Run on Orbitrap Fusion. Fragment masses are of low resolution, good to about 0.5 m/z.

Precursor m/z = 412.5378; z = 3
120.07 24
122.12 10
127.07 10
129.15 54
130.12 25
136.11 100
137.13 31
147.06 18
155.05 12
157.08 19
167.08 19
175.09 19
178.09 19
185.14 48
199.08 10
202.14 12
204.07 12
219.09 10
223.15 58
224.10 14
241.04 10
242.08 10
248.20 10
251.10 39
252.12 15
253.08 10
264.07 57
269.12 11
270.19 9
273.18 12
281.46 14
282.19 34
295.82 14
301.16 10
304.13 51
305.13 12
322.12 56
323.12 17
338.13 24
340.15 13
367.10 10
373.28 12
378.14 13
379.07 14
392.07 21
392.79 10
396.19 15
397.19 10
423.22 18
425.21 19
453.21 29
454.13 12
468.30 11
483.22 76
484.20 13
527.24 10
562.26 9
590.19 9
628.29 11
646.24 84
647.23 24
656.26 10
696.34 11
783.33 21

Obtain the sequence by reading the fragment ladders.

For the precursor at m/z 412.5378 in charge state 3+, the neutral mass is 1234.592 Da.

Stepping through the y ions from the C-terminus, beginning from water plus a proton (19.018):
y 185.14: +166.12 = unidentified residues
y 282.19: +97.05 = P
y 396.19: +114.00 = N
y 483.22: +87.03 = S
y 646.24: +163.02 = Y
y 783.33: +137.09 = H
MH+ exceeds the last y ion by 452.27, corresponding to unidentified residues

b-ion ladder, read starting at the N-terminus, from a single proton (1.007):
b2 251.10: +250.09 = a gap (could be H + L/I, or S + Y, in either order)
b3 322.12: +71.02 = A
b4 453.21: +131.09 = M
b5 590.19: +136.98 = H

The steps fix <gap 250.09>AMHYSNP<gap 166.12>, where a mass stands for residues that they leave open.

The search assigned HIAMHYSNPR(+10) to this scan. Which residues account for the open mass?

250.09 Da is HI, whose residues add up to 250.143.
166.12 Da is R(+10), whose residues add up to 166.109.
The whole peptide comes to 1234.590 Da, against 1234.592 measured.

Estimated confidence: very strong
Annotation:
185.14 y_1
282.19 y_2
396.19 y_3
483.22 y_4
646.24 y_5
783.33 y_6
392.07 y_6(2+)
251.10 b_2
322.12 b_3
453.21 b_4
590.19 b_5
295.82 b_5(2+)
167.08 y_1-H2O
264.07 y_2-H2O
378.14 y_3-H2O
304.13 b_3-H2O
223.15 a_2
425.21 a_4
136.11 immonium Y
454.13 b_4 M+1
484.20 y_4 M+1
647.23 y_5 M+1